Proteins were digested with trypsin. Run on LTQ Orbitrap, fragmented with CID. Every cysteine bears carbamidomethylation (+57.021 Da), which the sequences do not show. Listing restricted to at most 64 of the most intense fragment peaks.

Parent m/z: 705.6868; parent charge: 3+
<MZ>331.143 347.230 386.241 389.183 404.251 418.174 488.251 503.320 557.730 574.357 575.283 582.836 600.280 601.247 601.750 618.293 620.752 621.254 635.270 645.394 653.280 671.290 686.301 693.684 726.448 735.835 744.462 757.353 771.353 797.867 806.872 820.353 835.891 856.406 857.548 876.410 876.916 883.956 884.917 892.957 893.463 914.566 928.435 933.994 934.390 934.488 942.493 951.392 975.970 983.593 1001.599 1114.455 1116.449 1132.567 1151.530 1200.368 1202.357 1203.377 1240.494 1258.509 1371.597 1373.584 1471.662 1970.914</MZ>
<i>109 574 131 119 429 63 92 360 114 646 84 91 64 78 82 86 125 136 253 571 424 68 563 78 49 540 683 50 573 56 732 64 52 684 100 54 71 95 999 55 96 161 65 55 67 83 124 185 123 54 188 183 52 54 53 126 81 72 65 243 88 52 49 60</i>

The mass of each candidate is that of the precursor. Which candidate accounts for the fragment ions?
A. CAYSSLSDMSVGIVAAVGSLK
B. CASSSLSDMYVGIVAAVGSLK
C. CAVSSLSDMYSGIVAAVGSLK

CAVSSLSDMYSGIVAAVGSLK, listed as C. Matching b and y ions: 11 for A, 11 for B and 20 for C.

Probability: 99%
Marked peaks: b3 = 331.143 | y3 = 347.230 | y4-H2O = 386.241 | y4 = 404.251 | b4 = 418.174 | y5 = 503.320 | y6 = 574.357 | y12^2+ = 582.836 | b6-H2O = 600.280 | b6 = 618.293 | y7 = 645.394 | y8-H2O = 726.448 | y8 = 744.462 | b8 = 820.353 | y9 = 857.548 | y18-H2O^2+ = 883.956 | y18^2+ = 892.957 | y18^2+ iso1 = 893.463 | y10 = 914.566 | y19^2+ = 942.493 | b9 = 951.392 | y11-H2O = 983.593 | y11 = 1001.599 | b10 = 1114.455 | b12-H2O = 1240.494 | b12 = 1258.509 | b13 = 1371.597